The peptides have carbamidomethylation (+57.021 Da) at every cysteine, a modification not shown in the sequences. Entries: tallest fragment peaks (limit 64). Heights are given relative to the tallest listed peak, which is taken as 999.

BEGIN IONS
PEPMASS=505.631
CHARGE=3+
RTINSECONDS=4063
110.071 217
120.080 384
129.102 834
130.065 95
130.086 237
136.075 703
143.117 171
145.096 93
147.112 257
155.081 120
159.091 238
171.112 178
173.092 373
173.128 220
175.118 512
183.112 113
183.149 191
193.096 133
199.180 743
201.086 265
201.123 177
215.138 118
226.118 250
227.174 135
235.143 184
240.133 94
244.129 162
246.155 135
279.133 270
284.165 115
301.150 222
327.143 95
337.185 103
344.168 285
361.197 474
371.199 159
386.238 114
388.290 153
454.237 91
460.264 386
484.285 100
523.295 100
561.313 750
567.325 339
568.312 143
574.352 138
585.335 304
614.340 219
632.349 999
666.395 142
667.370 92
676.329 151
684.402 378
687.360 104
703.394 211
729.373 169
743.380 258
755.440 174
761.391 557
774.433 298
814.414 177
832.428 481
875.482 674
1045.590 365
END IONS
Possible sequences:
- IIGSVGITAEADKIK - 99%
Mods: none
Elemental formula: C67H119N17O22
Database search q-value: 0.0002
Protein match: Large ribosomal subunit protein P2 (MEDL_43141, A0A8S3T991)
Organism: Mytilus edulis
Observed mass: 1513.871 Da
Residues whose order the peaks leave open: G3-V5, G6-I7, A11-D12, K13-I14
What each peak is:
129.102 y1-H2O
199.180 a2
875.482 y8
1045.590 y10
774.433 y7
147.112 y1
130.086 y1-NH3
703.394 y6
388.290 y3
574.352 y5
227.174 b2
523.295 y10²⁺
Likely interfering peptide: KNQLTVAEATVWR (3+), giving y1 175.118, y2 361.197, b3 371.199, y3 460.264, b4 484.285, y4 561.313, b5 585.335, y5 632.349, b6 684.402, b7 755.440, y6 761.391, y7 832.428

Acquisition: Derived from Mytilus edulis. Sample details: material: digestive gland mitochondria; extract: phosphoprotein enrichment; treatment: normoxic control. Peptides were produced with trypsin as the protease. Spectra were acquired on Q Exactive.